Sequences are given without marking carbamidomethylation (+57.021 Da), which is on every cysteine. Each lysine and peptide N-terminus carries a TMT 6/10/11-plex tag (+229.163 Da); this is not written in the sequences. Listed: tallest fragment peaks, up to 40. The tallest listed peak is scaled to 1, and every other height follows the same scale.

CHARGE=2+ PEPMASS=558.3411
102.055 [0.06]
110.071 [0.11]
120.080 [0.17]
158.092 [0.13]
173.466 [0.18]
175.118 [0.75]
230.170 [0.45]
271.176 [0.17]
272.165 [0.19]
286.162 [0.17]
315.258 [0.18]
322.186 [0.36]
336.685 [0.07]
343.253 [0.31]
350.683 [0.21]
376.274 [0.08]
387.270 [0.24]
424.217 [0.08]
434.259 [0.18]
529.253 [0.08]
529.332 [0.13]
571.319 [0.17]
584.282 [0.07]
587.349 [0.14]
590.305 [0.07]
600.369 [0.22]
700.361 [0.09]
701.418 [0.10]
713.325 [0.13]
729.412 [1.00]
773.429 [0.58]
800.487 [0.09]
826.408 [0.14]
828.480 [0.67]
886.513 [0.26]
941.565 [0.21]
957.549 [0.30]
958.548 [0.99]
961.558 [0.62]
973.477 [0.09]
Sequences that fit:
1. LWAEVLR, 99%
Modifications: only the fixed ones
Molecular formula: C50[13C]4H87N12[15N]O12
Theoretical neutral mass: 1114.6702 Da
Matched intensity: 53%
Bond coverage: 6 of 6
Protein: General negative regulator of transcription subunit 1 (CTHT_0042750, G0SAL9)
Stretches of unproven order: none
Fragment ions: 175.118 y1, 387.270 y3, 587.349 y5, 773.429 y6, 343.253 b1, 529.332 b2, 600.369 b3, 729.412 b4, 828.480 b5, 941.565 b6, 158.092 y1-NH3, 271.176 y2-NH3, 315.258 a1, 701.418 a4, 800.487 a5, 102.055 E immonium, 230.170 intact tag

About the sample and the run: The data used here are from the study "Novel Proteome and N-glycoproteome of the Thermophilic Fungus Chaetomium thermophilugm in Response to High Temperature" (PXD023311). Species sampled: Thermochaetoides thermophila. Recorded for this sample: strain: CGMCC 3.17990; material: mycelium; medium: CCM medium; time: 3 days growth; temperature: 30, 50 and 55 °C mixed in one TMT set; fraction: 3. Digestion: trypsin. Instrument: Q Exactive Plus (fragmentation by HCD).